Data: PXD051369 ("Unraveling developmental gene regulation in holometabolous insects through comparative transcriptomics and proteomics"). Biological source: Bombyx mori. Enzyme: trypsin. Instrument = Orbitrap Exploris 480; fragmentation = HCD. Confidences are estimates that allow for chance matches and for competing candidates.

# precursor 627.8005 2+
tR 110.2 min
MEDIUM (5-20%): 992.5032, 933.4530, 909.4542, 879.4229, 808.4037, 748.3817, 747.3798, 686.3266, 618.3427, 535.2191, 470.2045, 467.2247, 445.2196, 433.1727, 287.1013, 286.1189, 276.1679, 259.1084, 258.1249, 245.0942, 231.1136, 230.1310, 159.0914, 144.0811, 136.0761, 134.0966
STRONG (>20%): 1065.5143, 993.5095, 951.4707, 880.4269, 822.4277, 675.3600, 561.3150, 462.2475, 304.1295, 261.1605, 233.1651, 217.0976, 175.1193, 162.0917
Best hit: [Acetyl]-FNEFNVWTR
Reliability: 80%
Close rivals: something unlisted (prob. 20%)
Neutral mass: 1253.586 Da
Fragment ions:
- y1, 175.1193
- y2, 276.1679
- y3, 462.2475
- y4, 561.3150
- y5, 675.3600
- y6, 822.4277
- y7, 951.4707
- y8, 1065.5143
- b2, 304.1295
- b3, 433.1727
- y3-NH3, 445.2196
- y7-H2O, 933.4530
- b2-H2O, 286.1189
- b2-NH3, 287.1013
- a1, 162.0917
- W immonium, 159.0914